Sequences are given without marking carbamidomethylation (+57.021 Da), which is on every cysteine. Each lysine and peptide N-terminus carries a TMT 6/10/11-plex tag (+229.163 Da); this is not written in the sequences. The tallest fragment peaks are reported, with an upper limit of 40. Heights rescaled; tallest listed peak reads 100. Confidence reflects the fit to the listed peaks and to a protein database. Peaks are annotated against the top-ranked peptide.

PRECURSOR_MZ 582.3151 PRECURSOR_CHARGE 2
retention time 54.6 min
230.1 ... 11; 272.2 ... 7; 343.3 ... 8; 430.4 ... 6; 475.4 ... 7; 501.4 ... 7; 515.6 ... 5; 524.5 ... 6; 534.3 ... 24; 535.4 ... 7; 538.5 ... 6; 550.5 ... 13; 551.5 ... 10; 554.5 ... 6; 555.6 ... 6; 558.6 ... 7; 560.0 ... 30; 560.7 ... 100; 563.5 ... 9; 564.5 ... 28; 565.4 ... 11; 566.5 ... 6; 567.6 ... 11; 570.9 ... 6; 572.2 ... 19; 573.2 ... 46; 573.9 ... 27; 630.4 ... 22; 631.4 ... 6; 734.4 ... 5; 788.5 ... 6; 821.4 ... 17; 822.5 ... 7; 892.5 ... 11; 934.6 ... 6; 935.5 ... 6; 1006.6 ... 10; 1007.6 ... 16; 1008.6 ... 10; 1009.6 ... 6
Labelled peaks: y6 (534.3), y8 +AE (734.4), y9 +S (821.4), b1 +L (343.3), b2 +S (430.4), b3 +A (501.4), b4 +E (630.4), b6 +GT (788.5), y5-H2O++ (230.1), p-H2O++ (573.2), y6 13C (535.4), b4 13C (631.4), y9 13C (822.5)
Peptide: LSAEGTGSGR
Confidence: 99%
Competing matches: n/a
Modified residues: only the fixed ones
Elemental formula: C44[13C]4H83N14[15N]O18
Calculated mass: 1162.6145 Da
Share of listed intensity explained: 31%
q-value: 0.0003
Precursor neutral mass: 1162.616 Da

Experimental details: The sample was prepared from Synechococcus elongatus PCC 7942 = FACHB-805. The sample: strain: PCC 7942; time: dawn; extract: insoluble pellet fraction. Protein cleavage by trypsin. Fragmentation by CID; spectra measured on Orbitrap Fusion Lumos. Fragment tolerance: 0.5 m/z.